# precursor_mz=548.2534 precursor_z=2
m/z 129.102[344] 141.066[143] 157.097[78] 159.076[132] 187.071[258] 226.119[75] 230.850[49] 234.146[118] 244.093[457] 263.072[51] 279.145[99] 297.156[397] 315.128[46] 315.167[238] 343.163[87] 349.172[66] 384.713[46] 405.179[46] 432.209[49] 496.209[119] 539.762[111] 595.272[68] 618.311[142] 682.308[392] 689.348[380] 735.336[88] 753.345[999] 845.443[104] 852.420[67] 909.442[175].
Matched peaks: 129.10 -> y1-H2O, 157.10 -> int. GV, 159.08 -> a2, 187.07 -> b2, 234.15 -> y2, 244.09 -> b3, 263.07 -> int. M(+15.99)D, 315.17 -> a4, 343.16 -> b4, 349.17 -> y3, 405.18 -> int. ASVM(+15.99), 432.21 -> y4-CH4SO, 496.21 -> y4, 595.27 -> y5, 618.31 -> y6-CH4SO, 682.31 -> y6, 689.35 -> y7-CH4SO, 735.34 -> y7-H2O, 753.35 -> y7, 845.44 -> y9-CH4SO, 852.42 -> y8, 909.44 -> y9
Putative IDs:
#1 ADGVASVM(+15.99)DSK 99%
Modified residues: oxidation on M8
Molecular formula: C43H74N12O19S
Calculated mass: 1094.4914 Da
Precursor error: +0.8 ppm
Share of listed intensity explained: 82%
Bond coverage: 8 of 10
Protein: Uncharacterized protein (BV898_15344, A0A9X6RK98)
Location: 46-56
Measured neutral mass: 1094.492 Da
Stretches of unproven order: A1-D2, S10-K11

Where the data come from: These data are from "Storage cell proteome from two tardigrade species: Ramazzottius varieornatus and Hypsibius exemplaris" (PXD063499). The study's record names Ramazzottius varieornatus and Hypsibius exemplaris. Sample details: material: storage cells; treatment: starved 48 h. The peptides come from proteins digested with trypsin. These are HCD spectra acquired on Orbitrap Exploris 480.